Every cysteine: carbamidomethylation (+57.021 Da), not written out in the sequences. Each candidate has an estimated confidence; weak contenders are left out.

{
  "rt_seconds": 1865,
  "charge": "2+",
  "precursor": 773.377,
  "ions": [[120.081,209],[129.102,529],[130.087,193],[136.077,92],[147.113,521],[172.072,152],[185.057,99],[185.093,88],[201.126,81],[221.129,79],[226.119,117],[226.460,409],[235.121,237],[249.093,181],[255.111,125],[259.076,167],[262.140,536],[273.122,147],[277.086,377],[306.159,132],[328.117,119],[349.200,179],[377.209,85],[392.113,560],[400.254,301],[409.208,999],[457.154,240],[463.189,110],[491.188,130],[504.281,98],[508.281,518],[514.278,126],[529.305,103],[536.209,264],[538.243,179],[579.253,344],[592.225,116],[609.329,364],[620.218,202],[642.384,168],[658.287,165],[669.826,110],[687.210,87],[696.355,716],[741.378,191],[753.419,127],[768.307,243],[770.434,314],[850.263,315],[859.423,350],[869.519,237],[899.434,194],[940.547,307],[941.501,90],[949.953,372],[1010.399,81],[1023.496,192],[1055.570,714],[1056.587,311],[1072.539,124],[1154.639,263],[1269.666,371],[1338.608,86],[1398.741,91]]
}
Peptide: M(+15.99)EDVDAVQLEGPVK
Chance of being right: 0.99
Modified residues: oxidation on M1
Formula: C65H108N16O25S
Theoretical neutral mass: 1544.7392 Da
Intensity explained: 38%
Backbone bonds with an ion: 10 of 13
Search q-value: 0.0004
What each peak is:
y(1)-H2O+ 129.102
y(1)-NH3+ 130.087
y(1)+ 147.113
a(2)+ 249.093
b(2)-H2O+ 259.076
b(2)+ 277.086
y(7)-NH3++ 377.209
b(3)+ 392.113
y(4)+ 400.254
a(4)+ 463.189
b(4)+ 491.188
y(5)+ 529.305
y(6)+ 642.384
p-CH4SO++ 741.378
y(7)-NH3+ 753.419
y(7)+ 770.434
y(8)+ 869.519
y(9)+ 940.547
y(10)+ 1055.570
y(11)+ 1154.639
y(12)+ 1269.666

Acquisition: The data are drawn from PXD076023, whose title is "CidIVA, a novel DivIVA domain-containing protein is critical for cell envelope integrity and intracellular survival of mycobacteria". Sample conditions: organism: Mycobacterium smegmatis; material: cell lysate immunoprecipitate; treatment: anti-FLAG pull-down; time: 12 h growth. The digest was prepared with trypsin. MS instrument: orbitrap | fragmentation: HCD.